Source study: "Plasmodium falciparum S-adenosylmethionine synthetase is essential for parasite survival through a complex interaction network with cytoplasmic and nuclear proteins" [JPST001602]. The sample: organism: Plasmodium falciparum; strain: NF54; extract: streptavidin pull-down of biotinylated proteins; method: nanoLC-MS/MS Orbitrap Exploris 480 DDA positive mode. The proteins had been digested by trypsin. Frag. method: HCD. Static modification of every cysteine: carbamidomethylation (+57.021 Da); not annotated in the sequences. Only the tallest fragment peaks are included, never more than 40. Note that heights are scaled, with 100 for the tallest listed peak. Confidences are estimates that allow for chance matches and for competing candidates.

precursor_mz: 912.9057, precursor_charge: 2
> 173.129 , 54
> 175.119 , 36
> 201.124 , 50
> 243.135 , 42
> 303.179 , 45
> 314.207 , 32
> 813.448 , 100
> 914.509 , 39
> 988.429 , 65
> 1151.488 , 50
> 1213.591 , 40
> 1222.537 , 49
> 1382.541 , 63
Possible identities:
* SLIECAYDMYFEQR: very high, 99%
PTMs: only the fixed ones; Molecular formula: C80H117N19O26S2; Precursor error: +6.0 ppm; Backbone bonds with an ion: 8 of 13; Residues the ladder does not order: S1-L2, D8-E12
Interpreted peaks: a2 at 173.129 | y1 at 175.119 | b2 at 201.124 | internal-IE at 243.135 | y2 at 303.179 | b3 at 314.207 | y7 at 988.429 | y8 at 1151.488 | y9 at 1222.537 | y10 at 1382.541